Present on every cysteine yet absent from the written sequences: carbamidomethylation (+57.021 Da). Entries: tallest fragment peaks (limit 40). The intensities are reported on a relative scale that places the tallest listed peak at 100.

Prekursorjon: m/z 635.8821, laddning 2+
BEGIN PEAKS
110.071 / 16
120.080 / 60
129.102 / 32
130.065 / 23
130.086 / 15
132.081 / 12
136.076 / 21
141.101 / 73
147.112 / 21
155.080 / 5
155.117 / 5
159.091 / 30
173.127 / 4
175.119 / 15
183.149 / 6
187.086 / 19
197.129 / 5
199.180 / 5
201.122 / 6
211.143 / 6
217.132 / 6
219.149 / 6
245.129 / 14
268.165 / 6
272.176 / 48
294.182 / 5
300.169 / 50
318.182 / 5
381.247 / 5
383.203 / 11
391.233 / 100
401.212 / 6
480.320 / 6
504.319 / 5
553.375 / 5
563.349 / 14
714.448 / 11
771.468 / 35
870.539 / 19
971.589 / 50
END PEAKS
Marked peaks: 147.112 is y1, 294.182 is y2, 391.233 is y3, 504.319 is y4, 714.448 is y6, 771.468 is y7, 870.539 is y8, 971.589 is y9, 300.169 is b2, 401.212 is b3, 129.102 is y1-H2O, 130.086 is y1-NH3, 383.203 is b3-H2O, 272.176 is a2, 155.080 is int(GP), 173.127 is int(TV-CO), 183.149 is int(PL-CO), 201.122 is int(TV), 211.143 is int(PL), 217.132 is int(PF-CO), 245.129 is int(PF), 268.165 is int(GPL), 381.247 is int(GPLL), 120.080 is F immonium, 159.091 is W immonium
Best hit: IWTVGPLLPFK 0.99
Chemical formula: C65H99N13O13
Error: +0.9 ppm
Matched intensity: 71%
Cleavages seen: 8 of 10
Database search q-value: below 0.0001
Observed mass: 1269.750 Da

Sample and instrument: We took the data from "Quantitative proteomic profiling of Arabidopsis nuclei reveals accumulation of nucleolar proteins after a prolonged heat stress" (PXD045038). Species of origin: Arabidopsis thaliana. Conditions of this sample: strain: Col-0; material: seedling nuclei; time: 15-day-old seedlings; medium: MS medium with 1% sucrose; extract: nuclear protein extract. Proteolysis: trypsin. Mass spectrometer: Q Exactive Plus.